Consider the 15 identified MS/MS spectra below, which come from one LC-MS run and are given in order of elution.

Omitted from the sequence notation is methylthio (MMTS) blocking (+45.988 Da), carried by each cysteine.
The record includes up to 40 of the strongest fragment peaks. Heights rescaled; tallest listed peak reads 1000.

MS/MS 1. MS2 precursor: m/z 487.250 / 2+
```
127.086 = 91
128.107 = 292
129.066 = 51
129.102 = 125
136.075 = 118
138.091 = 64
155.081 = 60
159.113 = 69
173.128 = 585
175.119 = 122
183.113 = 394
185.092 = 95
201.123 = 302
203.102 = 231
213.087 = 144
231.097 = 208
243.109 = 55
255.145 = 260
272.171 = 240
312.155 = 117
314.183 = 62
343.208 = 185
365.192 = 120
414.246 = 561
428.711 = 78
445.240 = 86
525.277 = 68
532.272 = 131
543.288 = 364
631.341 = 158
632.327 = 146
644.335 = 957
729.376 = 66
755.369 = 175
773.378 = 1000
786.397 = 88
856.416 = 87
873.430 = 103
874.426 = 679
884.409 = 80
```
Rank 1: VTETEAAPR (secure, 99%)
Fragment ions:
```
127.086 = 91 none
128.107 = 292 none
129.066 = 51 none
129.102 = 125 none
136.075 = 118 none
138.091 = 64 none
155.081 = 60 none
159.113 = 69 none
173.128 = 585 a2
175.119 = 122 y1
183.113 = 394 b2-H2O
185.092 = 95 none
201.123 = 302 b2
203.102 = 231 internal TE-CO
213.087 = 144 internal TE-H2O
231.097 = 208 internal TE
243.109 = 55 none
255.145 = 260 y2-NH3
272.171 = 240 y2
312.155 = 117 b3-H2O
314.183 = 62 none
343.208 = 185 y3
365.192 = 120 none
414.246 = 561 y4
428.711 = 78 y8-H2O^2
445.240 = 86 none
525.277 = 68 y5-H2O
532.272 = 131 none
543.288 = 364 y5
631.341 = 158 none
632.327 = 146 none
644.335 = 957 y6
729.376 = 66 none
755.369 = 175 y7-H2O
773.378 = 1000 y7
786.397 = 88 none
856.416 = 87 y8-H2O
873.430 = 103 none
874.426 = 679 y8
884.409 = 80 none
```
Probably co-isolated: AGGGVVSGPSGK, charge 2, m/z 486.76; its peaks: 129.066 [b2], 243.109 [b4], 445.240 [y5], 532.272 [y6], 631.341 [y7]

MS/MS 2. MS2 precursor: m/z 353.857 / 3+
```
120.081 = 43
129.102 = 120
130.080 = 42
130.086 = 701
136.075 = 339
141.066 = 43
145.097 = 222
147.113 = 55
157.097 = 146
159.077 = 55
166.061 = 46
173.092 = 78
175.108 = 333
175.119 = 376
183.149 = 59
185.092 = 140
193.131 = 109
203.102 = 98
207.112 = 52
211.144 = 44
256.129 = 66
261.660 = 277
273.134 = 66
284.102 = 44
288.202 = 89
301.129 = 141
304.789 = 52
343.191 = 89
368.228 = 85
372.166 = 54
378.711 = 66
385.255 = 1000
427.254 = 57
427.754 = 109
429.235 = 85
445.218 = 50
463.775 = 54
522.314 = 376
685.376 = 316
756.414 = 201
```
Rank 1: TTTAYHPIR (secure, 99%)
Fragment ions:
```
120.081 = 43 none
129.102 = 120 none
130.080 = 42 none
130.086 = 701 none
136.075 = 339 imm. Y
141.066 = 43 none
145.097 = 222 internal TA-CO
147.113 = 55 none
157.097 = 146 none
159.077 = 55 none
166.061 = 46 none
173.092 = 78 internal TA
175.108 = 333 a2
175.119 = 376 y1
183.149 = 59 internal PI-CO
185.092 = 140 b2-H2O
193.131 = 109 y3^2
203.102 = 98 b2
207.112 = 52 none
211.144 = 44 internal PI
256.129 = 66 none
261.660 = 277 y4^2
273.134 = 66 internal YH-CO
284.102 = 44 none
288.202 = 89 y2
301.129 = 141 internal YH
304.789 = 52 none
343.191 = 89 y5^2
368.228 = 85 y3-NH3
372.166 = 54 internal AYH
378.711 = 66 y6^2
385.255 = 1000 y3
427.254 = 57 none
427.754 = 109 none
429.235 = 85 y7^2
445.218 = 50 none
463.775 = 54 none
522.314 = 376 y4
685.376 = 316 y5
756.414 = 201 y6
```

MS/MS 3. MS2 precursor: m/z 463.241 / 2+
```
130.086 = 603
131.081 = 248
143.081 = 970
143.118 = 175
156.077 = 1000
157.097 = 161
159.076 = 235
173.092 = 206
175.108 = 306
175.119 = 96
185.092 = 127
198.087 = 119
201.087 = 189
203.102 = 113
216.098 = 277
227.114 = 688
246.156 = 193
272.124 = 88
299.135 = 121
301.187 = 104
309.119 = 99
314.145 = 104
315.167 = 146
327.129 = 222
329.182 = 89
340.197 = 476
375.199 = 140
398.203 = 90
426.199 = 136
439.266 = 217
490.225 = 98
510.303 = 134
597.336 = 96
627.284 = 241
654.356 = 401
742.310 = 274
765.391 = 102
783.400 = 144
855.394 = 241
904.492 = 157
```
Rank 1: AAEGSAVLAH (secure, 99%)
Fragment ions:
```
130.086 = 603 none
131.081 = 248 internal SA-CO
143.081 = 970 b2
143.118 = 175 none
156.077 = 1000 y1
157.097 = 161 none
159.076 = 235 internal SA
173.092 = 206 internal AE-CO
175.108 = 306 none
175.119 = 96 none
185.092 = 127 none
198.087 = 119 internal GSA-H2O
201.087 = 189 internal AE
203.102 = 113 none
216.098 = 277 internal GSA
227.114 = 688 y2
246.156 = 193 none
272.124 = 88 b3
299.135 = 121 none
301.187 = 104 none
309.119 = 99 none
314.145 = 104 none
315.167 = 146 internal GSAV
327.129 = 222 none
329.182 = 89 none
340.197 = 476 y3
375.199 = 140 none
398.203 = 90 none
426.199 = 136 none
439.266 = 217 y4
490.225 = 98 none
510.303 = 134 y5
597.336 = 96 y6
627.284 = 241 none
654.356 = 401 y7
742.310 = 274 none
765.391 = 102 y8-H2O
783.400 = 144 y8
855.394 = 241 none
904.492 = 157 none
```

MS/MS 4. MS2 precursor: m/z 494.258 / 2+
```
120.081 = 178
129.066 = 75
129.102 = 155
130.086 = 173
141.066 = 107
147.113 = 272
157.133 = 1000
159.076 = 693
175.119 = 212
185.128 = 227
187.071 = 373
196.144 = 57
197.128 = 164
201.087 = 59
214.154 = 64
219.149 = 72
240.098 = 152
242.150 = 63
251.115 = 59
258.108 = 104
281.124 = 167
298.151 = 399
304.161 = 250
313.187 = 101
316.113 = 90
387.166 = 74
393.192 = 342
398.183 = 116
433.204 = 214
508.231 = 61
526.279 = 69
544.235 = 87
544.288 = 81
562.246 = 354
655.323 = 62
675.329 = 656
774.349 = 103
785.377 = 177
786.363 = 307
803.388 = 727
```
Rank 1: AIQLEEER (secure, 99%)
Fragment ions:
```
120.081 = 178 none
129.066 = 75 none
129.102 = 155 none
130.086 = 173 none
141.066 = 107 none
147.113 = 272 none
157.133 = 1000 a2
159.076 = 693 none
175.119 = 212 y1
185.128 = 227 b2
187.071 = 373 none
196.144 = 57 none
197.128 = 164 none
201.087 = 59 none
214.154 = 64 internal IQ-CO
219.149 = 72 none
240.098 = 152 none
242.150 = 63 internal IQ
251.115 = 59 none
258.108 = 104 none
281.124 = 167 none
298.151 = 399 none
304.161 = 250 y2
313.187 = 101 b3
316.113 = 90 none
387.166 = 74 none
393.192 = 342 y6-H2O^2
398.183 = 116 none
433.204 = 214 y3
508.231 = 61 none
526.279 = 69 none
544.235 = 87 y4-H2O
544.288 = 81 none
562.246 = 354 y4
655.323 = 62 none
675.329 = 656 y5
774.349 = 103 none
785.377 = 177 y6-H2O
786.363 = 307 y6-NH3
803.388 = 727 y6
```

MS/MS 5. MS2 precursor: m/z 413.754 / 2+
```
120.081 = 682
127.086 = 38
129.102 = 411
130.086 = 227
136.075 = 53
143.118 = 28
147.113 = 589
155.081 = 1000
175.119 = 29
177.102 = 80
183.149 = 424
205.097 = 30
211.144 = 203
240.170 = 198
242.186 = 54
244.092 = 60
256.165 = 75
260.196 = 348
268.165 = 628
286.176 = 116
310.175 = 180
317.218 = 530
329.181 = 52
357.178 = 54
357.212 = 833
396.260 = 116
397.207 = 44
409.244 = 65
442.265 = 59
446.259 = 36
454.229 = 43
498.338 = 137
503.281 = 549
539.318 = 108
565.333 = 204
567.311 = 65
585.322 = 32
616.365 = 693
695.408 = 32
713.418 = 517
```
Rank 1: LPLGEGLK (secure, 99%)
Fragment ions:
```
120.081 = 682 none
127.086 = 38 none
129.102 = 411 y1-H2O
130.086 = 227 y1-NH3
136.075 = 53 none
143.118 = 28 none
147.113 = 589 y1
155.081 = 1000 none
175.119 = 29 none
177.102 = 80 none
183.149 = 424 a2
205.097 = 30 none
211.144 = 203 b2
240.170 = 198 none
242.186 = 54 y2-H2O
244.092 = 60 internal GEG
256.165 = 75 none
260.196 = 348 y2
268.165 = 628 internal PLG
286.176 = 116 none
310.175 = 180 none
317.218 = 530 y3
329.181 = 52 none
357.178 = 54 internal LGEG
357.212 = 833 y7^2
396.260 = 116 none
397.207 = 44 internal PLGE
409.244 = 65 none
442.265 = 59 none
446.259 = 36 y4
454.229 = 43 internal PLGEG
498.338 = 137 none
503.281 = 549 y5
539.318 = 108 a6
565.333 = 204 none
567.311 = 65 b6
585.322 = 32 none
616.365 = 693 y6
695.408 = 32 y7-H2O
713.418 = 517 y7
```

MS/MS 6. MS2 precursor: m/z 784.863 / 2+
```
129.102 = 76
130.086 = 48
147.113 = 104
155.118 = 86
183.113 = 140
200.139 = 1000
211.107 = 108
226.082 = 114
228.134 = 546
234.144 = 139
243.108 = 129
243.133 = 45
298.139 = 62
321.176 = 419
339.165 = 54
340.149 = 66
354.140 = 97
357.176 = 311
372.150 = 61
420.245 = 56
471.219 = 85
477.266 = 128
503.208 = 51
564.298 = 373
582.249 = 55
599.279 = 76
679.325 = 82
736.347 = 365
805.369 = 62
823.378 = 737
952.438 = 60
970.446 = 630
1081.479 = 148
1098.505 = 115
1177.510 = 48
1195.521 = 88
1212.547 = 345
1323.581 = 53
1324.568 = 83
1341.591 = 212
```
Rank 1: NLENQFSGDSGVSSK (secure, 99%)
Fragment ions:
```
129.102 = 76 y1-H2O
130.086 = 48 y1-NH3
147.113 = 104 y1
155.118 = 86 none
183.113 = 140 none
200.139 = 1000 a2
211.107 = 108 b2-NH3
226.082 = 114 none
228.134 = 546 b2
234.144 = 139 y2
243.108 = 129 internal NQ
243.133 = 45 internal LE
298.139 = 62 none
321.176 = 419 y3
339.165 = 54 b3-H2O
340.149 = 66 b3-NH3
354.140 = 97 internal ENQ-H2O
357.176 = 311 b3
372.150 = 61 internal ENQ
420.245 = 56 y4
471.219 = 85 b4
477.266 = 128 y5
503.208 = 51 none
564.298 = 373 y6
582.249 = 55 b5-NH3
599.279 = 76 b5
679.325 = 82 y7
736.347 = 365 y8
805.369 = 62 y9-H2O
823.378 = 737 y9
952.438 = 60 y10-H2O
970.446 = 630 y10
1081.479 = 148 y11-NH3
1098.505 = 115 y11
1177.510 = 48 none
1195.521 = 88 y12-NH3
1212.547 = 345 y12
1323.581 = 53 y13-H2O
1324.568 = 83 y13-NH3
1341.591 = 212 y13
```

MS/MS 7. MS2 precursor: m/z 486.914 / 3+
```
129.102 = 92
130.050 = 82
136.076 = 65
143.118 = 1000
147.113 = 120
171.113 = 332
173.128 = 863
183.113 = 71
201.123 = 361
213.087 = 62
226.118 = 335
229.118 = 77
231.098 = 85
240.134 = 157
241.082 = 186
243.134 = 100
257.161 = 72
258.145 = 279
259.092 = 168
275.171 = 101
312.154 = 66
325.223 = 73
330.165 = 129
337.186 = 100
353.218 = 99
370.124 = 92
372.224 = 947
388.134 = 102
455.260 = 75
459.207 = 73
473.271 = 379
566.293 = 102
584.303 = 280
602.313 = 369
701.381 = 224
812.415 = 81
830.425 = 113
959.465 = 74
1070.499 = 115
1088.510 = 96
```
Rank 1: AVSIEEEVETPQK (secure, 99%)
Fragment ions:
```
129.102 = 92 y1-H2O
130.050 = 82 none
136.076 = 65 none
143.118 = 1000 a2
147.113 = 120 y1
171.113 = 332 b2
173.128 = 863 internal SI-CO
183.113 = 71 internal SI-H2O
201.123 = 361 internal SI
213.087 = 62 internal ET-H2O
226.118 = 335 internal PQ
229.118 = 77 internal EV
231.098 = 85 internal ET
240.134 = 157 b3-H2O
241.082 = 186 internal EE-H2O
243.134 = 100 internal IE
257.161 = 72 y2-H2O
258.145 = 279 b3
259.092 = 168 internal EE
275.171 = 101 y2
312.154 = 66 internal SIE-H2O
325.223 = 73 none
330.165 = 129 internal SIE
337.186 = 100 none
353.218 = 99 b4-H2O
370.124 = 92 internal EEE-H2O
372.224 = 947 y3
388.134 = 102 internal EEE
455.260 = 75 y4-H2O
459.207 = 73 internal SIEE
473.271 = 379 y4
566.293 = 102 none
584.303 = 280 y5-H2O
602.313 = 369 y5
701.381 = 224 y6
812.415 = 81 y7-H2O
830.425 = 113 y7
959.465 = 74 y8
1070.499 = 115 y9-H2O
1088.510 = 96 y9
```

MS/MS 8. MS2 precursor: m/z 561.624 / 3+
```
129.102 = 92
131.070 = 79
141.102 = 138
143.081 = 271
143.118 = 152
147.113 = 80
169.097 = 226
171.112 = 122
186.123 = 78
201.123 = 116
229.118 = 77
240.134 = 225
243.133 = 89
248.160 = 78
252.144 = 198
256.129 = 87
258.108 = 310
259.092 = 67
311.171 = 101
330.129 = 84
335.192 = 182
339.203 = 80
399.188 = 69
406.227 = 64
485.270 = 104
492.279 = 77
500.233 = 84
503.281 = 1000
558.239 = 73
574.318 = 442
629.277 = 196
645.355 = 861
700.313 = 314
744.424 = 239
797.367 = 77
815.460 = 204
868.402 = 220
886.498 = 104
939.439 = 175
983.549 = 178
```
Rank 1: AADLEEAPAAVAAPASTK (secure, 99%)
Fragment ions:
```
129.102 = 92 y1-H2O
131.070 = 79 none
141.102 = 138 internal AP-CO
143.081 = 271 b2
143.118 = 152 internal AV-CO
147.113 = 80 y1
169.097 = 226 internal AP
171.112 = 122 internal AV
186.123 = 78 none
201.123 = 116 internal DL-CO
229.118 = 77 internal DL
240.134 = 225 internal APA
243.133 = 89 internal LE
248.160 = 78 y2
252.144 = 198 y5^2
256.129 = 87 internal PAS
258.108 = 310 b3
259.092 = 67 internal EE
311.171 = 101 internal APAA
330.129 = 84 internal EEA
335.192 = 182 y3
339.203 = 80 internal PAAV
399.188 = 69 none
406.227 = 64 y4
485.270 = 104 y5-H2O
492.279 = 77 y11^2
500.233 = 84 b5
503.281 = 1000 y5
558.239 = 73 none
574.318 = 442 y6
629.277 = 196 b6
645.355 = 861 y7
700.313 = 314 b7
744.424 = 239 y8
797.367 = 77 b8
815.460 = 204 y9
868.402 = 220 b9
886.498 = 104 y10
939.439 = 175 b10
983.549 = 178 y11
```

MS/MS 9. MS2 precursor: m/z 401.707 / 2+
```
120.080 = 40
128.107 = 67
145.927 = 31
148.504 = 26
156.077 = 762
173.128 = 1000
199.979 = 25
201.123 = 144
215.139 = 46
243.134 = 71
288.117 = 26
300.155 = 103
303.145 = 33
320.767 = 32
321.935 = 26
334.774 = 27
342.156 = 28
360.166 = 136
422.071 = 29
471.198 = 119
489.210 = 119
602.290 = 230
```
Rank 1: SIIEGFH (secure, 99%)
Fragment ions:
```
120.080 = 40 imm. F
128.107 = 67 none
145.927 = 31 none
148.504 = 26 none
156.077 = 762 y1
173.128 = 1000 a2
199.979 = 25 none
201.123 = 144 b2
215.139 = 46 internal IE-CO
243.134 = 71 internal IE
288.117 = 26 none
300.155 = 103 internal IEG
303.145 = 33 y2
320.767 = 32 none
321.935 = 26 none
334.774 = 27 none
342.156 = 28 y3-H2O
360.166 = 136 y3
422.071 = 29 none
471.198 = 119 y4-H2O
489.210 = 119 y4
602.290 = 230 y5
```

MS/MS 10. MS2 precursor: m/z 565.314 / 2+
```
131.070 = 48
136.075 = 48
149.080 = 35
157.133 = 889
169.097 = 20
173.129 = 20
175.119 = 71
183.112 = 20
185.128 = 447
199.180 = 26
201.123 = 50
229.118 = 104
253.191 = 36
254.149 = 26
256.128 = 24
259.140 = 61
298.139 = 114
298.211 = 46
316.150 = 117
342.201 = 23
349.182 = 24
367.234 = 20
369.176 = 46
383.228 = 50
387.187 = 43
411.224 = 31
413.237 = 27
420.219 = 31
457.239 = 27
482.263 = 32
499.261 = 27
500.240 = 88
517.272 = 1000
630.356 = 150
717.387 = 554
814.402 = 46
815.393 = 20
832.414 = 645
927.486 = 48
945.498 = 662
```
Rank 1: AILDSLPASSR (secure, 99%)
Fragment ions:
```
131.070 = 48 none
136.075 = 48 none
149.080 = 35 none
157.133 = 889 a2
169.097 = 20 internal PA
173.129 = 20 internal SL-CO
175.119 = 71 y1
183.112 = 20 internal SL-H2O
185.128 = 447 b2
199.180 = 26 none
201.123 = 50 internal SL
229.118 = 104 internal LD
253.191 = 36 none
254.149 = 26 none
256.128 = 24 internal PAS
259.140 = 61 y5^2
298.139 = 114 internal LDS-H2O
298.211 = 46 b3
316.150 = 117 internal LDS
342.201 = 23 internal ILD
349.182 = 24 y3
367.234 = 20 none
369.176 = 46 none
383.228 = 50 none
387.187 = 43 none
411.224 = 31 none
413.237 = 27 b4
420.219 = 31 y4
457.239 = 27 none
482.263 = 32 b5-H2O
499.261 = 27 y5-H2O
500.240 = 88 y5-NH3
517.272 = 1000 y5
630.356 = 150 y6
717.387 = 554 y7
814.402 = 46 y8-H2O
815.393 = 20 y8-NH3
832.414 = 645 y8
927.486 = 48 y9-H2O
945.498 = 662 y9
```

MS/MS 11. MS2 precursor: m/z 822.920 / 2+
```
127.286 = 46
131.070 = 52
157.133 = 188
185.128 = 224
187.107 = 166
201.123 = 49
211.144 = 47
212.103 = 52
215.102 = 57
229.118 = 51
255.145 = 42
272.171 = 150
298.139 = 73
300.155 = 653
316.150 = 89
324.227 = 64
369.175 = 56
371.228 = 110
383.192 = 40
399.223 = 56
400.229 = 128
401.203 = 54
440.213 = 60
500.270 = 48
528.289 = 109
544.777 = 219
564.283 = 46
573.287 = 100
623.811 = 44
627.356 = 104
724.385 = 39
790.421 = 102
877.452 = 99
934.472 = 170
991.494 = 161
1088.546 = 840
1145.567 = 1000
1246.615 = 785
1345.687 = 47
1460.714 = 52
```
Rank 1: ALDVTGPGGSYVQGAPR (secure, 99%)
Fragment ions:
```
127.286 = 46 none
131.070 = 52 none
157.133 = 188 a2
185.128 = 224 b2
187.107 = 166 internal DV-CO
201.123 = 49 internal VT
211.144 = 47 none
212.103 = 52 internal GPG
215.102 = 57 internal DV
229.118 = 51 internal LD
255.145 = 42 y2-NH3
272.171 = 150 y2
298.139 = 73 internal DVT-H2O
300.155 = 653 b3
316.150 = 89 internal DVT
324.227 = 64 none
369.175 = 56 none
371.228 = 110 a4
383.192 = 40 none
399.223 = 56 b4
400.229 = 128 y4
401.203 = 54 none
440.213 = 60 none
500.270 = 48 b5
528.289 = 109 y5
544.777 = 219 y11^2
564.283 = 46 y12-H2O^2
573.287 = 100 y12^2
623.811 = 44 y13^2
627.356 = 104 y6
724.385 = 39 none
790.421 = 102 y7
877.452 = 99 y8
934.472 = 170 y9
991.494 = 161 y10
1088.546 = 840 y11
1145.567 = 1000 y12
1246.615 = 785 y13
1345.687 = 47 y14
1460.714 = 52 y15
```

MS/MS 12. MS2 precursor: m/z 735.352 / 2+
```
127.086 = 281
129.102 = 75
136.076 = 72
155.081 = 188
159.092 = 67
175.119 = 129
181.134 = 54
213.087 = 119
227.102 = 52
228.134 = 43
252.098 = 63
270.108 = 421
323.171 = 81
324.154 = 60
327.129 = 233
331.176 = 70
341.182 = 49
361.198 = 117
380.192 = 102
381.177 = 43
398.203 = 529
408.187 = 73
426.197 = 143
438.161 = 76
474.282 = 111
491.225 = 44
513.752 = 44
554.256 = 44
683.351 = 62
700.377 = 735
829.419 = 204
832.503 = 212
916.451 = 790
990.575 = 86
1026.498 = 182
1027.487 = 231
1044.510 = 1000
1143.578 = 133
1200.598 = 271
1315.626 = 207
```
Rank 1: GPDGVQSEPEIWR (secure, 99%)
Fragment ions:
```
127.086 = 281 a2
129.102 = 75 none
136.076 = 72 none
155.081 = 188 b2
159.092 = 67 imm. W
175.119 = 129 y1
181.134 = 54 none
213.087 = 119 internal PD
227.102 = 52 internal EP
228.134 = 43 internal VQ
252.098 = 63 b3-H2O
270.108 = 421 b3
323.171 = 81 none
324.154 = 60 none
327.129 = 233 b4
331.176 = 70 none
341.182 = 49 none
361.198 = 117 y2
380.192 = 102 none
381.177 = 43 none
398.203 = 529 a5
408.187 = 73 b5-H2O
426.197 = 143 b5
438.161 = 76 none
474.282 = 111 y3
491.225 = 44 none
513.752 = 44 y8-H2O^2
554.256 = 44 b6
683.351 = 62 y5-NH3
700.377 = 735 y5
829.419 = 204 y6
832.503 = 212 none
916.451 = 790 y7
990.575 = 86 none
1026.498 = 182 y8-H2O
1027.487 = 231 y8-NH3
1044.510 = 1000 y8
1143.578 = 133 y9
1200.598 = 271 y10
1315.626 = 207 y11
```

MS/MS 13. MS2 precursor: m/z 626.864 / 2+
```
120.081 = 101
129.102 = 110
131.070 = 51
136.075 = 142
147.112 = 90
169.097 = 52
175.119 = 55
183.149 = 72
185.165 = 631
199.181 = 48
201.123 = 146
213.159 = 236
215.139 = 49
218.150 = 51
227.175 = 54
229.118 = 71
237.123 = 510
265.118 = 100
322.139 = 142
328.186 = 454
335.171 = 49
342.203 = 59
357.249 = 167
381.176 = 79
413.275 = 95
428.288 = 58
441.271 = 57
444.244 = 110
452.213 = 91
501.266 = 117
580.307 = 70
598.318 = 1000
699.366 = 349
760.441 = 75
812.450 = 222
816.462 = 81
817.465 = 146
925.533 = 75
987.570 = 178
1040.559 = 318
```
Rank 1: LVDILTPGPEAK (probable, 90%)
Fragment ions:
```
120.081 = 101 none
129.102 = 110 y1-H2O
131.070 = 51 none
136.075 = 142 none
147.112 = 90 y1
169.097 = 52 none
175.119 = 55 none
183.149 = 72 none
185.165 = 631 a2
199.181 = 48 internal IL-CO
201.123 = 146 y2-NH3
213.159 = 236 b2
215.139 = 49 internal LT
218.150 = 51 y2
227.175 = 54 internal IL
229.118 = 71 internal DI
237.123 = 510 none
265.118 = 100 none
322.139 = 142 none
328.186 = 454 b3
335.171 = 49 none
342.203 = 59 internal DIL
357.249 = 167 none
381.176 = 79 internal PGPE
413.275 = 95 a4
428.288 = 58 none
441.271 = 57 b4
444.244 = 110 y4
452.213 = 91 internal PGPEA
501.266 = 117 y5
580.307 = 70 y6-H2O
598.318 = 1000 y6
699.366 = 349 y7
760.441 = 75 none
812.450 = 222 y8
816.462 = 81 none
817.465 = 146 none
925.533 = 75 y9
987.570 = 178 none
1040.559 = 318 y10
```

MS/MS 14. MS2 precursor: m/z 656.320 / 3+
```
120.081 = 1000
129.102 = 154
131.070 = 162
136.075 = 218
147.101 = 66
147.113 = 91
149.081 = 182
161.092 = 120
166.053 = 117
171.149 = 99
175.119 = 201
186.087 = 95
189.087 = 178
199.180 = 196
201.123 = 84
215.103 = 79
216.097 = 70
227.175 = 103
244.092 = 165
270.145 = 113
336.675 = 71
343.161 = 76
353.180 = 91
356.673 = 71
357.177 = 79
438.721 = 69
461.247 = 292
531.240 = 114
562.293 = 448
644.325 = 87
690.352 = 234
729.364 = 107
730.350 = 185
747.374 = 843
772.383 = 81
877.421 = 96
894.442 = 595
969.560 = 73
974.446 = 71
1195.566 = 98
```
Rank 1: STVDQLQSDVFGQTGQTR (secure, 99%)
Fragment ions:
```
120.081 = 1000 imm. F
129.102 = 154 none
131.070 = 162 none
136.075 = 218 none
147.101 = 66 none
147.113 = 91 none
149.081 = 182 none
161.092 = 120 a2
166.053 = 117 none
171.149 = 99 none
175.119 = 201 y1
186.087 = 95 internal GQ
189.087 = 178 b2
199.180 = 196 none
201.123 = 84 internal TV
215.103 = 79 internal VD
216.097 = 70 internal QS
227.175 = 103 none
244.092 = 165 internal DQ
270.145 = 113 b3-H2O
336.675 = 71 y6-H2O^2
343.161 = 76 internal VDQ
353.180 = 91 none
356.673 = 71 none
357.177 = 79 internal DQL
438.721 = 69 y8-H2O^2
461.247 = 292 y4
531.240 = 114 b5
562.293 = 448 y5
644.325 = 87 b6
690.352 = 234 y6
729.364 = 107 y7-H2O
730.350 = 185 y7-NH3
747.374 = 843 y7
772.383 = 81 b7
877.421 = 96 y8-NH3
894.442 = 595 y8
969.560 = 73 none
974.446 = 71 b9
1195.566 = 98 y11
```

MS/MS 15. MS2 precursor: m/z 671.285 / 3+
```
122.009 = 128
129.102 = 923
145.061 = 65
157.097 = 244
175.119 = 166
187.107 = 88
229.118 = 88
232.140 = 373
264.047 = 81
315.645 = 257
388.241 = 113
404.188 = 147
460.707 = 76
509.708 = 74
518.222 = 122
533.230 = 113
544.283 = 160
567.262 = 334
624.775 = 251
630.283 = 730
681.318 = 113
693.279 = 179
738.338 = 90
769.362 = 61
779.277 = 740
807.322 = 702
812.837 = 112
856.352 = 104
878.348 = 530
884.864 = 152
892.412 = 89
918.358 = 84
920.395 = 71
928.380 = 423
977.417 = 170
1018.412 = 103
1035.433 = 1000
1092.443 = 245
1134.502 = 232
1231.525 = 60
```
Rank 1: GVSGSCNIDVVCPEGDGRR (secure, 99%)
Fragment ions:
```
122.009 = 128 none
129.102 = 923 a2
145.061 = 65 none
157.097 = 244 b2
175.119 = 166 y1
187.107 = 88 none
229.118 = 88 none
232.140 = 373 none
264.047 = 81 none
315.645 = 257 none
388.241 = 113 y3
404.188 = 147 none
460.707 = 76 none
509.708 = 74 none
518.222 = 122 none
533.230 = 113 none
544.283 = 160 none
567.262 = 334 y10^2
624.775 = 251 y11^2
630.283 = 730 none
681.318 = 113 y12^2
693.279 = 179 none
738.338 = 90 y13^2
769.362 = 61 y7-NH3
779.277 = 740 none
807.322 = 702 none
812.837 = 112 y14^2
856.352 = 104 y15^2
878.348 = 530 none
884.864 = 152 y16^2
892.412 = 89 none
918.358 = 84 y8-NH3
920.395 = 71 none
928.380 = 423 y17^2
977.417 = 170 none
1018.412 = 103 none
1035.433 = 1000 none
1092.443 = 245 none
1134.502 = 232 none
1231.525 = 60 y11-NH3
```

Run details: The origin of the sample is Marchantia polymorpha. Proteolysis: trypsin. Setup: Orbitrap Exploris 480, HCD.